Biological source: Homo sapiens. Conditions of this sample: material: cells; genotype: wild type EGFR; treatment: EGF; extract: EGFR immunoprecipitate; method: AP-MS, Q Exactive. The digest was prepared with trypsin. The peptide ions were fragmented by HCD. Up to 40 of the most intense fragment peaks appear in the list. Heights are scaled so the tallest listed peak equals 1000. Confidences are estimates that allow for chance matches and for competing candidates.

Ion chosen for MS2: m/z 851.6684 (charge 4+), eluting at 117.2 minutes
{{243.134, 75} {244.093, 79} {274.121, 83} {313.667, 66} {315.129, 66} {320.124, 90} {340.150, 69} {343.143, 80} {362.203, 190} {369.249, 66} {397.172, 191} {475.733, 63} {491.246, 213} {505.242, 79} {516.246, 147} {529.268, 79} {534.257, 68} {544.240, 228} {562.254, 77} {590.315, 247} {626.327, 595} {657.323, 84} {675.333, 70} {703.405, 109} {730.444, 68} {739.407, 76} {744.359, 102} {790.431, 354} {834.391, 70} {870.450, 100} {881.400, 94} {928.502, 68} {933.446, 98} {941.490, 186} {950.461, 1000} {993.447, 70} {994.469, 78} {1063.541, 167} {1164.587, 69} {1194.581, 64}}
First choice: ELDGFLSILC[Carbamidomethyl]NNLHELQENTIC[Carbamidomethyl]SLVESQK (0.90)
Mods: carbamidomethylation on C10 and carbamidomethylation on C22; Precursor error: +0.3 ppm; Protein match: Kinesin-like protein KIF11 (KIF11, P52732); Species: Homo sapiens; Order not shown by the fragments: E1-L2, D3-F5, S7-N19, S27-K29
Annotation:
{{243.134, 75}[b2+] {244.093, 79}[internal-EN] {274.121, 83}[internal-LC[Carbamidomethyl]] {313.667, 66}[unassigned] {315.129, 66}[unassigned] {320.124, 90}[internal-DGF] {340.150, 69}[b3-H2O+] {343.143, 80}[unassigned] {362.203, 190}[y3+] {369.249, 66}[unassigned] {397.172, 191}[b4-H2O+] {475.733, 63}[y8++] {491.246, 213}[y4+] {505.242, 79}[unassigned] {516.246, 147}[unassigned] {529.268, 79}[unassigned] {534.257, 68}[a5+] {544.240, 228}[b5-H2O+] {562.254, 77}[b5+] {590.315, 247}[y5+] {626.327, 595}[unassigned] {657.323, 84}[b6-H2O+] {675.333, 70}[b6+] {703.405, 109}[y6+] {730.444, 68}[unassigned] {739.407, 76}[unassigned] {744.359, 102}[b7-H2O+] {790.431, 354}[y7+] {834.391, 70}[unassigned] {870.450, 100}[unassigned] {881.400, 94}[unassigned] {928.502, 68}[unassigned] {933.446, 98}[y8-NH3+] {941.490, 186}[unassigned] {950.461, 1000}[y8+] {993.447, 70}[unassigned] {994.469, 78}[unassigned] {1063.541, 167}[y9+] {1164.587, 69}[y10+] {1194.581, 64}[unassigned]}